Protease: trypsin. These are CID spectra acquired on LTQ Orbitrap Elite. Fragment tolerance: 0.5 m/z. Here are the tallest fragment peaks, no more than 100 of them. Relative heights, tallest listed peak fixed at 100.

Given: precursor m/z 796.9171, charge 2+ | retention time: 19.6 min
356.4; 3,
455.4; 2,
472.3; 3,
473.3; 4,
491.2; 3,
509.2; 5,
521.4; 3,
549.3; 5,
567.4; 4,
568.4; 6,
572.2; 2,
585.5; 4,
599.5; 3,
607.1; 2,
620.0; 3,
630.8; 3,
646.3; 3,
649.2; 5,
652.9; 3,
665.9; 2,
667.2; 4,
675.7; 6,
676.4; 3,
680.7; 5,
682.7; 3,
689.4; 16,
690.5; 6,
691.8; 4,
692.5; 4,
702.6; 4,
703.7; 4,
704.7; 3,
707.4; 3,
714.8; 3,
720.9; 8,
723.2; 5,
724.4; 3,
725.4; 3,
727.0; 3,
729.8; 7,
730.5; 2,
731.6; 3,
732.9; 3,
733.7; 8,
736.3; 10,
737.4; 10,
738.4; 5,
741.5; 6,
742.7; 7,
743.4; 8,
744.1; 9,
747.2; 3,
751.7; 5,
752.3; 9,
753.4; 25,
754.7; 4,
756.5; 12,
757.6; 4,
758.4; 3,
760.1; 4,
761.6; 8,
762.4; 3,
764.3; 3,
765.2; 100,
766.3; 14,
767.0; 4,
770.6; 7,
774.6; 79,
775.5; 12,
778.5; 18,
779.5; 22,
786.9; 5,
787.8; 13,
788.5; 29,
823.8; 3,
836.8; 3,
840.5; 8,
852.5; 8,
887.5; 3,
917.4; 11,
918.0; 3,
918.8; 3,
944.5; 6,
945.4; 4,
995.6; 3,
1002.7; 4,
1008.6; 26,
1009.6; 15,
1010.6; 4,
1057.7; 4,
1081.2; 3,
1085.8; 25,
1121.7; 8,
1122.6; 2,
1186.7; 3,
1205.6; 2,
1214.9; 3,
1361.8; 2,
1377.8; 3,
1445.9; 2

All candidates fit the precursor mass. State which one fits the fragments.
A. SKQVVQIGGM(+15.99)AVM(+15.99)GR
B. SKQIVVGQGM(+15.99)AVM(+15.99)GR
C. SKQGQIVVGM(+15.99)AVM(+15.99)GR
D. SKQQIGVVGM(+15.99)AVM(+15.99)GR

It is D, SKQQIGVVGM(+15.99)AVM(+15.99)GR. Compare the matched b and y ions: 7 for A, 9 for B, 9 for C and 13 for D.

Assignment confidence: 0.99
Fragment matches: 1008.6 y10+, 753.4 y7+, 689.4 y13++, 1009.6 y10+ isotope, 787.8 precursor-H2O++, 736.3 y7-NH3+, 840.5 b8+, 852.5 y8+, 1121.7 y11+, 741.5 b7+, 568.4 b5-NH3+, 549.3 y5+, 585.5 b5+, 567.4 b5-H2O+, 1186.7 a12+, 472.3 b4+, 1377.8 y13+, 1361.8 b13+, 1122.6 y11+ isotope